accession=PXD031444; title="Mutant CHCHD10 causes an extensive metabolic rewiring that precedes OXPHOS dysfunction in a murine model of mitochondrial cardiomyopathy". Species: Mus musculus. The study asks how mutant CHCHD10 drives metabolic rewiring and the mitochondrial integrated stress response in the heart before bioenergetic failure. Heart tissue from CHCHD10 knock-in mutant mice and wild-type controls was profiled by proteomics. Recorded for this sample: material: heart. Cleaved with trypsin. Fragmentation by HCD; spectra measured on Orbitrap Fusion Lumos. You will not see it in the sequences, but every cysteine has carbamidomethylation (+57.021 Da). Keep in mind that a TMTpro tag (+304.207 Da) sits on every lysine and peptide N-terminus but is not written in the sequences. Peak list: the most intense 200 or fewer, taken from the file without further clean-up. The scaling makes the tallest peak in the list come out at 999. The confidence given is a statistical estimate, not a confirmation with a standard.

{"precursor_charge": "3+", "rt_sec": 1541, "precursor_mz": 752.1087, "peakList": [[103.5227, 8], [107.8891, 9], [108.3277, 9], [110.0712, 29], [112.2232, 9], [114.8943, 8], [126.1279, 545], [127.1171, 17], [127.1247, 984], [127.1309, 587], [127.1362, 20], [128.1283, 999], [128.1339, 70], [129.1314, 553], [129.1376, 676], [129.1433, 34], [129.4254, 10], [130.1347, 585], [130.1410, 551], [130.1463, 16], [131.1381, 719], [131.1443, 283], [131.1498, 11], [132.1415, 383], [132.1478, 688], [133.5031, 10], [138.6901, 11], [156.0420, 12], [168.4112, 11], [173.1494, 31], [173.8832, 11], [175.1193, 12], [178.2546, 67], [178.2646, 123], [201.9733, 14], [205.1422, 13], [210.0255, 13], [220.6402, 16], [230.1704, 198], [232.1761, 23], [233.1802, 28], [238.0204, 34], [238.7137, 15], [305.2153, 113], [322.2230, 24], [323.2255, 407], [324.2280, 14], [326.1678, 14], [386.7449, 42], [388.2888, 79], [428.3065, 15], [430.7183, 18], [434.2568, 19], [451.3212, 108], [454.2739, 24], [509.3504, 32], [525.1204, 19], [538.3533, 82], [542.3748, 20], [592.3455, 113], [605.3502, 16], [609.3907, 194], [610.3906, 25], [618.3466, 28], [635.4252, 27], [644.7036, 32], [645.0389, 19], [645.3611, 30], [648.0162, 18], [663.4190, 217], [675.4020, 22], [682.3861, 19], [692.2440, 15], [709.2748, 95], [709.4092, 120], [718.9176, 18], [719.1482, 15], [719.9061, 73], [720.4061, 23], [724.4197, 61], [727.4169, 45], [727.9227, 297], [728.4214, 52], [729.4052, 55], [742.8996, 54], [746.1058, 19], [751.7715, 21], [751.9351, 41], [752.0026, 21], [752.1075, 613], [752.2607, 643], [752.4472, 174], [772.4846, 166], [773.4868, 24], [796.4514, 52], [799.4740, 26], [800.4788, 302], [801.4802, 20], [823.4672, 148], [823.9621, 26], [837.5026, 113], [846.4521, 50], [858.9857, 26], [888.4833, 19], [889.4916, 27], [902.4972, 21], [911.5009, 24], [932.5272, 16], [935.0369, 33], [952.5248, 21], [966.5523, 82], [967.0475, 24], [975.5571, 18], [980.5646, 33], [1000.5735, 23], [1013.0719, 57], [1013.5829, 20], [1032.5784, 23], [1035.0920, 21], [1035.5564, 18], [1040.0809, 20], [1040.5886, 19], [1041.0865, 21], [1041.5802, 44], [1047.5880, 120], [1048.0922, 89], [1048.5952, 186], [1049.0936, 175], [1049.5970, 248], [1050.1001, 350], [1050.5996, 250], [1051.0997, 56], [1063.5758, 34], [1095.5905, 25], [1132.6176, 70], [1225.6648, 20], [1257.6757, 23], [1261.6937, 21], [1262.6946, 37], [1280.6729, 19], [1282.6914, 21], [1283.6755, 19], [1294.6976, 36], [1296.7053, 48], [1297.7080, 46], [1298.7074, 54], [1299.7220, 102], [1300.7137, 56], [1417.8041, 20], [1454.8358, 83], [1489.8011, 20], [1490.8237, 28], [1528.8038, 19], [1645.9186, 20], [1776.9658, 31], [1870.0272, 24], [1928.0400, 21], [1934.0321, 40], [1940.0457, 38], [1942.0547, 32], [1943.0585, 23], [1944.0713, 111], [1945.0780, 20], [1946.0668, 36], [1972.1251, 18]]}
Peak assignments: 110.0712 (imm(H)), 126.1279 (tag reporter), 127.1247 (tag reporter), 127.1309 (tag reporter), 127.1362 (tag reporter), 128.1283 (tag reporter), 128.1339 (tag reporter), 129.1314 (tag reporter), 129.1376 (tag reporter), 129.1433 (tag reporter), 130.1347 (tag reporter), 130.1410 (tag reporter), 130.1463 (tag reporter), 131.1381 (tag reporter), 131.1443 (tag reporter), 131.1498 (tag reporter), 132.1415 (tag reporter), 132.1478 (tag reporter), 305.2153 (cleaved tag), 451.3212 (y1+), 538.3533 (y2+), 609.3907 (y3+), 610.3906 (y3+ iso1), 709.4092 (b7++), 724.4197 (y4+), 746.1058 (precursor-H2O+++), 752.1075 (precursor+++), 752.4472 (precursor+++ iso1), 823.4672 (b9++), 823.9621 (b9++ iso1), 837.5026 (y5+), 858.9857 (b10++), 902.4972 (b11++), 952.5248 (y6+), 1035.5564 (y7-H2O+), 1132.6176 (y8-H2O+), 1417.8041 (b7+), 1645.9186 (b9+)
Assignment: VMKHPTDLDASK, probability 0.99
Monoisotopic mass: 2253.2973 Da; Explained intensity: 57%; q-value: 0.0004; Protein: Creatine kinase S-type, mitochondrial (Ckmt2, Q6P8J7); Protein positions: 138-149; Order not shown by the fragments: V1-T6